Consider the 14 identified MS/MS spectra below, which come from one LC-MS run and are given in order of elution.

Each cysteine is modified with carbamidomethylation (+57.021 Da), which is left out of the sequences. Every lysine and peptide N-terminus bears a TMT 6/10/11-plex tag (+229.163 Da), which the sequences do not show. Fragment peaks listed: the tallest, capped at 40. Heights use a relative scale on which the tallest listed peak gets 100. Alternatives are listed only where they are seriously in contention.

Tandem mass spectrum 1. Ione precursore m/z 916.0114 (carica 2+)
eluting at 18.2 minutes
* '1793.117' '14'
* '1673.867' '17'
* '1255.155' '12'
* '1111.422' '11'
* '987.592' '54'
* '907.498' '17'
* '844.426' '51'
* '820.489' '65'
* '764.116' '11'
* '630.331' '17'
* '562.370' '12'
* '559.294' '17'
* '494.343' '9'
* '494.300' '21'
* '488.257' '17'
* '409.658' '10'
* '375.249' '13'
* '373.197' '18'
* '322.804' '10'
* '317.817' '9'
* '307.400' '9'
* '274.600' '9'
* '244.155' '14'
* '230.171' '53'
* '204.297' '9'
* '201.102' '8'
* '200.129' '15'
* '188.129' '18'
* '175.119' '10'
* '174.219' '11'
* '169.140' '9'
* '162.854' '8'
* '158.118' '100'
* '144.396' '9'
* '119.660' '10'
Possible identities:
1. EEAAVDAQQQKR 90%
Fragment annotation: 175.119 is y1, 230.171 is tag ion, 488.257 is b2, 494.300 is y6 2+, 559.294 is b3, 630.331 is b4, 844.426 is b6, 907.498 is precursor-NH3 2+, 987.592 is y6

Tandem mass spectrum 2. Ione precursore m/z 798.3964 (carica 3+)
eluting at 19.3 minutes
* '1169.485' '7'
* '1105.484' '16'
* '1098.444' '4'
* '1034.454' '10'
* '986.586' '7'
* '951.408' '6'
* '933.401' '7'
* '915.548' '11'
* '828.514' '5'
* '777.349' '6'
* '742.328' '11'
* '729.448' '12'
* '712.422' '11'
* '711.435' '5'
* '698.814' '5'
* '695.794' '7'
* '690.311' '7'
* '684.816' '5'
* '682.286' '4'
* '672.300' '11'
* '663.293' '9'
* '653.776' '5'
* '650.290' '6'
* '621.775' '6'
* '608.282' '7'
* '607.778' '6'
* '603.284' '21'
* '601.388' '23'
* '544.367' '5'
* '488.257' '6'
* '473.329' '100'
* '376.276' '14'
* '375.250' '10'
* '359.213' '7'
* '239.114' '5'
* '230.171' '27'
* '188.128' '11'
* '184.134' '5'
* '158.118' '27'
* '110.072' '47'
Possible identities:
1. EEDSSSSM(+15.99)AHTASVQGAPK 99%
Fragment annotation: 110.072 is immonium H, 230.171 is tag ion, 239.114 is internal HT, 359.213 is b1, 376.276 is y1, 473.329 is y2, 488.257 is b2, 544.367 is y3, 601.388 is y4, 603.284 is b3, 653.776 is b10 2+, 672.300 is b4-H2O, 690.311 is b4, 712.422 is y5-NH3, 729.448 is y5, 777.349 is b5, 828.514 is y6, 915.548 is y7, 933.401 is b7-H2O, 951.408 is b7, 986.586 is y8, 1034.454 is b8-CH4SO, 1098.444 is b8, 1105.484 is b9-CH4SO, 1169.485 is b9

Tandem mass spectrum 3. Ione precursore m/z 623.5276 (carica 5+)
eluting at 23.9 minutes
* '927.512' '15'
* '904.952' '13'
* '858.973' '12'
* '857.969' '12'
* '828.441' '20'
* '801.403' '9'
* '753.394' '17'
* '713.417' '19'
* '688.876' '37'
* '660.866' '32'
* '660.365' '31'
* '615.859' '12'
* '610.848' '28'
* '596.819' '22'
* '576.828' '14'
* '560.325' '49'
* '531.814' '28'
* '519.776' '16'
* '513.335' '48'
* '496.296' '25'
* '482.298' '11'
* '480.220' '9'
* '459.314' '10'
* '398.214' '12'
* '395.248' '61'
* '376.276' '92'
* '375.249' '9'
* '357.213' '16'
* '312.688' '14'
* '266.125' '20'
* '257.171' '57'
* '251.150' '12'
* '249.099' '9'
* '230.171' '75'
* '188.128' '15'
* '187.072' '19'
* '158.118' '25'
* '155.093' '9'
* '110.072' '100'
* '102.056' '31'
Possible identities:
1. KSDTTAGEAGESSELHQVDAEHK 99%
Fragment annotation: 102.056 is immonium E, 110.072 is immonium H, 187.072 is internal GE, 230.171 is tag ion, 251.150 is internal LH, 257.171 is y2 2+, 266.125 is internal HQ, 312.688 is y3-H2O 2+, 357.213 is y4 2+, 376.276 is y1, 395.248 is b3 2+, 398.214 is y8 3+, 480.220 is internal HQVD, 496.296 is b5 2+, 513.335 is y2, 519.776 is y7-NH3 2+, 531.814 is b6 2+, 560.325 is b7 2+, 596.819 is y8 2+, 660.365 is b9 2+, 660.866 is b9 2+ isotope, 688.876 is b10 2+, 713.417 is y4, 753.394 is b11 2+, 828.441 is y5, 904.952 is b14 2+, 927.512 is y6

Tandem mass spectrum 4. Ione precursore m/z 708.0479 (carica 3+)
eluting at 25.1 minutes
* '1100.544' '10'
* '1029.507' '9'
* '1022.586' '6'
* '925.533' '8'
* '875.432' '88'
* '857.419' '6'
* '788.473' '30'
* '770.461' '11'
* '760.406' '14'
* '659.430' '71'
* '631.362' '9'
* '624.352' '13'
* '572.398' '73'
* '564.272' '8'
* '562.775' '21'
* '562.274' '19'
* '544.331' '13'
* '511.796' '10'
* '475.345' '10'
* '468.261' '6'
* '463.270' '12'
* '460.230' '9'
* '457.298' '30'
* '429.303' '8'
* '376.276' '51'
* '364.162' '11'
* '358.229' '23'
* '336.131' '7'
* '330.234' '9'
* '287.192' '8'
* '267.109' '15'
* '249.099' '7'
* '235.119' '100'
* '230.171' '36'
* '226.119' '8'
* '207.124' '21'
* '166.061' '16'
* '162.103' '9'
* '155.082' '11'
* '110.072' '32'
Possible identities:
1. GAVSSEDPGAPHESPVK 99%
Fragment annotation: 110.072 is immonium H, 155.082 is internal PG, 207.124 is internal PH-CO, 226.119 is internal PGA, 230.171 is tag ion, 235.119 is internal PH, 249.099 is internal HE-H2O, 267.109 is internal HE, 287.192 is b1, 330.234 is a2, 358.229 is b2, 364.162 is internal PHE, 376.276 is y1, 429.303 is a3, 457.298 is b3, 460.230 is internal PGAPH, 463.270 is y6 2+, 475.345 is y2, 511.796 is y7 2+, 544.331 is b4, 572.398 is y3, 624.352 is y10 2+, 631.362 is b5, 659.430 is y4, 760.406 is b6, 770.461 is y5-H2O, 788.473 is y5, 857.419 is b7-H2O, 875.432 is b7, 925.533 is y6, 1022.586 is y7, 1029.507 is b9, 1100.544 is b10

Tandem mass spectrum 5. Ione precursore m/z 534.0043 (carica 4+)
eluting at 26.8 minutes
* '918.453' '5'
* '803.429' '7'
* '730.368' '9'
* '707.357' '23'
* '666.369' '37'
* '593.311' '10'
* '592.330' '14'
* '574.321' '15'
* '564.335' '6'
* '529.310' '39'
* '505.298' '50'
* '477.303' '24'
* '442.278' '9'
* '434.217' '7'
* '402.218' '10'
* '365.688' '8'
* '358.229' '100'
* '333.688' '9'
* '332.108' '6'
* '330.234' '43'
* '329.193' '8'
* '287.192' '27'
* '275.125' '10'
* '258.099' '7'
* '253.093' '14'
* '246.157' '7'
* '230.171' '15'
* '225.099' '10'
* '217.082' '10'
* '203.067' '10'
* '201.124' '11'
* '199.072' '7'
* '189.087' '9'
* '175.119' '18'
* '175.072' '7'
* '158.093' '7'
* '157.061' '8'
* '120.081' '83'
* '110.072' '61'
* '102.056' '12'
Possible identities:
1. GAFSDSEDIDHHSLM(+15.99)AR 99%
Fragment annotation: 102.056 is immonium E, 110.072 is immonium H, 120.081 is immonium F, 158.093 is y1-NH3, 175.072 is internal SD-CO, 175.119 is y1, 189.087 is internal SE-CO, 199.072 is internal SE-H2O, 201.124 is internal SL, 203.067 is internal SD, 217.082 is internal SE, 225.099 is internal HS, 230.171 is tag ion, 246.157 is y2, 253.093 is internal DH, 275.125 is internal HH, 287.192 is b1, 329.193 is y3-CH4SO, 330.234 is a2, 332.108 is internal DSE, 333.688 is y6-CH4SO 2+, 358.229 is b2, 365.688 is y6 2+, 402.218 is y7-CH4SO 2+, 434.217 is y7 2+, 442.278 is y4-CH4SO, 477.303 is a3, 505.298 is b3, 529.310 is y5-CH4SO, 564.335 is a4, 574.321 is b4-H2O, 592.330 is b4, 593.311 is y5, 666.369 is y6-CH4SO, 707.357 is b5, 730.368 is y6, 803.429 is y7-CH4SO, 918.453 is y8-CH4SO

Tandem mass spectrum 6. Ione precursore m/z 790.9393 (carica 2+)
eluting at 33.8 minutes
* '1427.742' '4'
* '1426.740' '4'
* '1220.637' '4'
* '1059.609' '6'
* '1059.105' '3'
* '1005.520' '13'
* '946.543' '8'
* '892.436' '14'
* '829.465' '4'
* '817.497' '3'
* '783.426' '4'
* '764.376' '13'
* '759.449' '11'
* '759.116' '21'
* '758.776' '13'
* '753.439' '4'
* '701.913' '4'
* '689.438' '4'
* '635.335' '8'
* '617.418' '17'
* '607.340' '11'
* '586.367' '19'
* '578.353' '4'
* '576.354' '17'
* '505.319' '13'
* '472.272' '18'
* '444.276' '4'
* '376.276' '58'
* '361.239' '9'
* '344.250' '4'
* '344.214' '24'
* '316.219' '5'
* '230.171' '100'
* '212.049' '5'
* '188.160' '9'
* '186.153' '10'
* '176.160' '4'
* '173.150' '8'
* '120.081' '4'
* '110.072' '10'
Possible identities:
1. NQYEQLAEK 99%
Fragment annotation: 230.171 is tag ion, 316.219 is a1, 344.214 is b1, 376.276 is y1, 444.276 is a2, 472.272 is b2, 505.319 is y2, 576.354 is y3, 607.340 is a3, 635.335 is b3, 689.438 is y4, 764.376 is b4, 817.497 is y5, 892.436 is b5, 946.543 is y6, 1005.520 is b6, 1220.637 is y8-NH3

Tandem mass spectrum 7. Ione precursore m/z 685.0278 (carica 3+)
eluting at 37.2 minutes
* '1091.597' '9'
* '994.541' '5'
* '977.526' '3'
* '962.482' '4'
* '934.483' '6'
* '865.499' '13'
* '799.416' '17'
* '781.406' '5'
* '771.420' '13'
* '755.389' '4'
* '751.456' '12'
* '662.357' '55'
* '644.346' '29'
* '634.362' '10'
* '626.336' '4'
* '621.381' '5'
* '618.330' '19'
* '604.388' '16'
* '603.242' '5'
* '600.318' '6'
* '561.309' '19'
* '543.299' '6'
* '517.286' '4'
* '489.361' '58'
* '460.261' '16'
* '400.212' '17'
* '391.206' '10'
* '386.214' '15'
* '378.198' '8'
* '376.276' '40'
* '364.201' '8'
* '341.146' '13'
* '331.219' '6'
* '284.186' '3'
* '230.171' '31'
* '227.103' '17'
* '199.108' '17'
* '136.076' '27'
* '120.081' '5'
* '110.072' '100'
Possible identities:
1. TETTHYPENFDLK 99%
Fragment annotation: 110.072 is immonium H, 120.081 is immonium F, 136.076 is immonium Y, 199.108 is internal PE-CO, 227.103 is internal PE, 230.171 is tag ion, 331.219 is b1, 341.146 is internal PEN, 376.276 is y1, 391.206 is b5-H2O 2+, 400.212 is b5 2+, 460.261 is b2, 489.361 is y2, 543.299 is b3-H2O, 561.309 is b3, 603.242 is internal PENFD, 604.388 is y3, 634.362 is a4, 644.346 is b4-H2O, 662.357 is b4, 751.456 is y4, 771.420 is a5, 781.406 is b5-H2O, 799.416 is b5, 865.499 is y5, 934.483 is a6, 962.482 is b6, 994.541 is y6, 1091.597 is y7

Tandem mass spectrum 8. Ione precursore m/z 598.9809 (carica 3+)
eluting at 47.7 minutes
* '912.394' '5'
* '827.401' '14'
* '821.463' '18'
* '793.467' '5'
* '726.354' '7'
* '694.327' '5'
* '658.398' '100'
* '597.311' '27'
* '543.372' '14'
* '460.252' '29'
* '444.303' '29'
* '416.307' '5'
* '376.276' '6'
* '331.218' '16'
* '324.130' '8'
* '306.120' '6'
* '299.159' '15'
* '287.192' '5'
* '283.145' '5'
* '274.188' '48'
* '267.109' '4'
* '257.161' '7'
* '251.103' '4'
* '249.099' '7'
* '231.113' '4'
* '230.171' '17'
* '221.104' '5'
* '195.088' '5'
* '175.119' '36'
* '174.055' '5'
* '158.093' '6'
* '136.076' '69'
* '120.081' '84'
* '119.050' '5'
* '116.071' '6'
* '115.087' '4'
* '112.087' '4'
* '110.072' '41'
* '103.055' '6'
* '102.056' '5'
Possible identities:
1. TLVDYFTEHGEVR 99%
Fragment annotation: 102.056 is immonium E, 110.072 is immonium H, 112.087 is immonium R-NH3, 120.081 is immonium F, 136.076 is immonium Y, 158.093 is y1-NH3, 175.119 is y1, 195.088 is internal HG, 230.171 is tag ion, 249.099 is internal EH-H2O, 257.161 is y2-NH3, 267.109 is internal EH, 274.188 is y2, 299.159 is y5 2+, 306.120 is internal EHG-H2O, 324.130 is internal EHG, 331.218 is b1, 416.307 is a2, 444.303 is b2, 460.252 is y4, 543.372 is b3, 597.311 is y5, 658.398 is b4, 726.354 is y6, 793.467 is a5, 821.463 is b5, 827.401 is y7

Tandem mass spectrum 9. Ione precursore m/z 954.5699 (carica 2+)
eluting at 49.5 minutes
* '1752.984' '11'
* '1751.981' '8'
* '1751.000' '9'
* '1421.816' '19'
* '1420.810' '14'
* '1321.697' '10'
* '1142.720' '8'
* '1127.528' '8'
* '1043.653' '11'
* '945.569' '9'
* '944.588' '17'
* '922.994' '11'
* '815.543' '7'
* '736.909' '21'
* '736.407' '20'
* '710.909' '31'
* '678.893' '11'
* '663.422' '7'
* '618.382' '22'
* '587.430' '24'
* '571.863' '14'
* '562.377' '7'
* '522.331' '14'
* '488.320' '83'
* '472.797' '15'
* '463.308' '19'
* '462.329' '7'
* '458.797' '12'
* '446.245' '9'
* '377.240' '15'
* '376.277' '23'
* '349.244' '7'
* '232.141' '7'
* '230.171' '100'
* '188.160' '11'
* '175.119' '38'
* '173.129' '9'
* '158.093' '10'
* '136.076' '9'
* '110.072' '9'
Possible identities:
1. KVEEVVYDLSIR 99%
Fragment annotation: 136.076 is immonium Y, 158.093 is y1-NH3, 175.119 is y1, 230.171 is tag ion, 488.320 is y4, 571.863 is b6 2+, 587.430 is b1, 710.909 is b8 2+, 815.543 is b3, 944.588 is b4, 945.569 is precursor-H2O 2+, 1043.653 is b5, 1142.720 is b6, 1321.697 is y11, 1420.810 is b8, 1421.816 is b8 isotope

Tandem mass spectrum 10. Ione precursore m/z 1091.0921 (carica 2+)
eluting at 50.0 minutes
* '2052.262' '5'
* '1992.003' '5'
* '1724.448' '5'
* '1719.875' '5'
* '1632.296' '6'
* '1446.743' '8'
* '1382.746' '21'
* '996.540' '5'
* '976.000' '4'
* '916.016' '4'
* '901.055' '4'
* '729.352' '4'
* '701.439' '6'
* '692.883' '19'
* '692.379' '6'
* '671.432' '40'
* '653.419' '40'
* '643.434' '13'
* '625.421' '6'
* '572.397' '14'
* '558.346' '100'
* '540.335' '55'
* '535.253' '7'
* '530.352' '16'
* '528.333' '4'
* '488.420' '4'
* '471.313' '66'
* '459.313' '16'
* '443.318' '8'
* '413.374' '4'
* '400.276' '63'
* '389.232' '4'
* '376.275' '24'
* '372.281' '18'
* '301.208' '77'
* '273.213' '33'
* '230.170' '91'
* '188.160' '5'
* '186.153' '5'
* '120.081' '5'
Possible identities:
1. AVASLPPEQM(+15.99)FELM(+15.99)K 90%
Fragment annotation: 120.081 is immonium F, 230.170 is tag ion, 273.213 is a1, 301.208 is b1, 372.281 is a2, 376.275 is y1, 400.276 is b2, 443.318 is a3, 459.313 is y2-CH4SO, 471.313 is b3, 530.352 is a4, 540.335 is b4-H2O, 558.346 is b4, 572.397 is y3-CH4SO, 643.434 is a5, 653.419 is b5-H2O, 671.432 is b5, 701.439 is y4-CH4SO

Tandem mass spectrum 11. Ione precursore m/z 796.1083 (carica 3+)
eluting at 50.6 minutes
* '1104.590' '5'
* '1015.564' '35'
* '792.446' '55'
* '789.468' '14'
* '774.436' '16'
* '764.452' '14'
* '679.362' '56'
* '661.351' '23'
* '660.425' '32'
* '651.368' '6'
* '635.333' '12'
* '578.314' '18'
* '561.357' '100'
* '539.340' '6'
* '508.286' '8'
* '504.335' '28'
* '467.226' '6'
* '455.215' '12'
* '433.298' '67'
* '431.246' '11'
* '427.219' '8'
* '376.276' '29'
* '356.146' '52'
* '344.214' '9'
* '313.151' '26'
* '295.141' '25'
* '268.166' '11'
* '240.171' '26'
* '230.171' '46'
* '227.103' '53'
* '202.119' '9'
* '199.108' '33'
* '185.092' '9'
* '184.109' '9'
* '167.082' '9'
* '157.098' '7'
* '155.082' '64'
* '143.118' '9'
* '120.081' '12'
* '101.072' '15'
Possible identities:
1. NSFTIPSQPGIPEEVGAGK 99%
Fragment annotation: 101.072 is immonium Q, 120.081 is immonium F, 155.082 is internal PG, 157.098 is internal VG, 167.082 is internal PS-H2O, 185.092 is internal PS, 199.108 is internal PE-CO, 227.103 is internal PE, 230.171 is tag ion, 268.166 is internal PGI, 295.141 is internal PSQ-H2O, 313.151 is internal PSQ, 344.214 is b1, 356.146 is internal PEE, 376.276 is y1, 431.246 is b2, 433.298 is y2, 455.215 is internal PEEV, 467.226 is internal PSQPG, 504.335 is y3, 508.286 is y8 2+, 561.357 is y4, 578.314 is b3, 651.368 is a4, 660.425 is y5, 661.351 is b4-H2O, 679.362 is b4, 764.452 is a5, 774.436 is b5-H2O, 789.468 is y6, 792.446 is b5, 1015.564 is y8, 1104.590 is b8

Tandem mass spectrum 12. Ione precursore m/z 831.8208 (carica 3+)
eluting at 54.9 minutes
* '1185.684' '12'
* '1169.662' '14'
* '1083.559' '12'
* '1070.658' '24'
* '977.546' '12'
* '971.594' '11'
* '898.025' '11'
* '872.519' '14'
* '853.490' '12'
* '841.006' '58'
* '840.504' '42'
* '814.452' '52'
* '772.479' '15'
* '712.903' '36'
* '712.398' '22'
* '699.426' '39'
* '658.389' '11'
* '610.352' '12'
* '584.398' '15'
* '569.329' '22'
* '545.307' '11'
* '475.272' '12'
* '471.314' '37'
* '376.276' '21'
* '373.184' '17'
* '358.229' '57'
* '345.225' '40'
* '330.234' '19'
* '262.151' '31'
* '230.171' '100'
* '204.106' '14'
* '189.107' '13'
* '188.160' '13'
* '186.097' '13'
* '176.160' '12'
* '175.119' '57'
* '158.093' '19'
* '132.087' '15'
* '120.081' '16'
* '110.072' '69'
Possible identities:
1. QLLDDHKDVVTLLAEGLR 99%
Fragment annotation: 110.072 is immonium H, 158.093 is y1-NH3, 175.119 is y1, 230.171 is tag ion, 330.234 is a1, 345.225 is y3, 358.229 is b1, 471.314 is b2, 545.307 is y5, 584.398 is b3, 610.352 is internal DHK, 658.389 is y6, 699.426 is b4, 712.398 is b8 2+, 712.903 is b8 2+ isotope, 814.452 is b5, 840.504 is y13 2+, 841.006 is y13 2+ isotope, 872.519 is y8, 898.025 is y14 2+, 971.594 is y9, 1070.658 is y10, 1185.684 is y11

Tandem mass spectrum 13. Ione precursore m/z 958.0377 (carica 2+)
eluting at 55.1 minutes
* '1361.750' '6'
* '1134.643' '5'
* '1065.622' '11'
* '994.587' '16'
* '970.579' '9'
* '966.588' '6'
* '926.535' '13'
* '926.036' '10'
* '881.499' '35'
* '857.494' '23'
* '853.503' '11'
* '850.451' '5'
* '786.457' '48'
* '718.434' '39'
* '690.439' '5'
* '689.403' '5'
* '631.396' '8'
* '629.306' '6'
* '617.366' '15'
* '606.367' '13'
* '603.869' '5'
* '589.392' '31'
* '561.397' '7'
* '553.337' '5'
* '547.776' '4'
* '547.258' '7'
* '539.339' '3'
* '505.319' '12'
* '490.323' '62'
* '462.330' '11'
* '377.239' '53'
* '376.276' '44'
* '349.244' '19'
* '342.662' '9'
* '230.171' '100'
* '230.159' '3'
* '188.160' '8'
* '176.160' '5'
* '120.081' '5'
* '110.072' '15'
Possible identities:
1. FLVEYIAPM(+15.99)TEK 99%
Fragment annotation: 120.081 is immonium F, 230.171 is tag ion, 349.244 is a1, 376.276 is y1, 377.239 is b1, 462.330 is a2, 490.323 is b2, 505.319 is y2, 561.397 is a3, 589.392 is b3, 606.367 is y3, 689.403 is y4-CH4SO, 690.439 is a4, 718.434 is b4, 786.457 is y5-CH4SO, 850.451 is y5, 853.503 is a5, 857.494 is y6-CH4SO, 881.499 is b5, 926.036 is precursor-CH4SO 2+, 926.535 is precursor-CH4SO 2+ isotope, 966.588 is a6, 970.579 is y7-CH4SO, 994.587 is b6, 1065.622 is b7, 1361.750 is y10-CH4SO

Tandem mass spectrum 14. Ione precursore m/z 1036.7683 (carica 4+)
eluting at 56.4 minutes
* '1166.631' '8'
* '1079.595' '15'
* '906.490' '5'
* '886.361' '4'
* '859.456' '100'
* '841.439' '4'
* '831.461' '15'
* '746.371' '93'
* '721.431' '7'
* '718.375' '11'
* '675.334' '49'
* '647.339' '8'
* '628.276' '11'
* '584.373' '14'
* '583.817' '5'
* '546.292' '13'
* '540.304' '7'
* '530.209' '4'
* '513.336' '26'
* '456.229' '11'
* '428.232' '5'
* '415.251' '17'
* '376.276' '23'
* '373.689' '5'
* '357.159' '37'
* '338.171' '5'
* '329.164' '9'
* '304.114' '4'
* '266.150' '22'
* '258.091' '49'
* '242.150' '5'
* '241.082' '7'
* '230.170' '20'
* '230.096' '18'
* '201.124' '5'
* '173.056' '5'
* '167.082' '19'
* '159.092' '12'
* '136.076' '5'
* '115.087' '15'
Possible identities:
1. GQMEAIPCVVGDEEVWTSDIQYQLSPFNHAHK 90%
Fragment annotation: 136.076 is immonium Y, 159.092 is immonium W, 173.056 is internal GD, 201.124 is internal LS, 230.096 is internal PC-CO, 230.170 is tag ion, 242.150 is internal IQ, 258.091 is internal PC, 304.114 is internal TSD, 357.159 is internal PCV, 376.276 is y1, 415.251 is b2, 456.229 is internal PCVV, 513.336 is y2, 540.304 is y7 2+, 546.292 is b3, 583.817 is y8 2+, 584.373 is y3, 628.276 is internal PCVVGD, 647.339 is a4, 675.334 is b4, 718.375 is a5, 721.431 is y4, 746.371 is b5, 831.461 is a6, 841.439 is b6-H2O, 859.456 is b6, 906.490 is y13 2+, 1079.595 is y7, 1166.631 is y8

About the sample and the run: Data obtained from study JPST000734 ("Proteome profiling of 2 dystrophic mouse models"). The specimen is from Mus musculus. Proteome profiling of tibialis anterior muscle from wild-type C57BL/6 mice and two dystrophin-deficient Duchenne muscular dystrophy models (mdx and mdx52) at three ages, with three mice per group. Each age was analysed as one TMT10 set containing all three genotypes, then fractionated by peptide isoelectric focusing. Cleavage enzyme: trypsin. Mass spectrometer: Q Exactive. Fragmentation method: HCD.